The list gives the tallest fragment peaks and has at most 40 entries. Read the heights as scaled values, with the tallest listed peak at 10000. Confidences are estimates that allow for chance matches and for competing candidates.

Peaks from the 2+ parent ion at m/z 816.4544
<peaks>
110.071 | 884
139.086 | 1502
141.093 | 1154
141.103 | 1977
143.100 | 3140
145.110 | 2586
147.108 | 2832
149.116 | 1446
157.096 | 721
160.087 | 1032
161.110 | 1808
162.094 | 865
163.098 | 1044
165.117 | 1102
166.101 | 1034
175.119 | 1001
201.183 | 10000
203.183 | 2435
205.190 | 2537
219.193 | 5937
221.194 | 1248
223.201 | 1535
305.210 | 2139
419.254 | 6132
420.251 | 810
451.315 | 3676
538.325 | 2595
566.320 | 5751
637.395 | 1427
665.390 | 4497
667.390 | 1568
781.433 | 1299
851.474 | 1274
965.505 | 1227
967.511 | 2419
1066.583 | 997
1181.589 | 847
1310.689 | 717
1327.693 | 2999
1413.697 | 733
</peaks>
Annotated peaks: 451.315 (y1), 667.390 (y3), 781.433 (y4), 967.511 (y5), 1066.583 (y6), 419.254 (b1), 566.320 (b2), 665.390 (b3), 851.474 (b4), 965.505 (b5), 1181.589 (b7), 538.325 (a2), 637.395 (a3), 305.210 (whole tag)
Ranking:
1) [iTRAQ8plex]-NFVWNSEK[iTRAQ8plex] - near certain
Modified residues: an iTRAQ 8-plex tag on the N-terminus and an iTRAQ 8-plex tag on K8 | Theoretical neutral mass: 1630.8929 Da | Precursor error: +0.8 ppm | Bond coverage: 6 of 7 | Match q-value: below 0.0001 | From protein: Sodium/potassium-transporting ATPase subunit beta (A0A3Q1G5Z4) | Residues: 13-20

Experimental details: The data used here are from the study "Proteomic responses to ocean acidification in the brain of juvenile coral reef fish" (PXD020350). The sample is from Acanthochromis polyacanthus. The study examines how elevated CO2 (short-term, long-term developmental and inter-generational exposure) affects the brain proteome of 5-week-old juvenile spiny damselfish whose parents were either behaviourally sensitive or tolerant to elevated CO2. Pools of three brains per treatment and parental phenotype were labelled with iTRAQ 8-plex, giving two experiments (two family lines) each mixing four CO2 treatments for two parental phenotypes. Experimental condition: material: whole brain; time: juvenile, 5 weeks old; extract: protein, tryptic peptides, SCX fractionated; mixed channels: control and elevated CO2 (short-term, long-term, inter-generational) for sensitive and tolerant parental phenotypes. Enzyme used for proteolysis: trypsin. The instrument in this experiment was Q Exactive HF.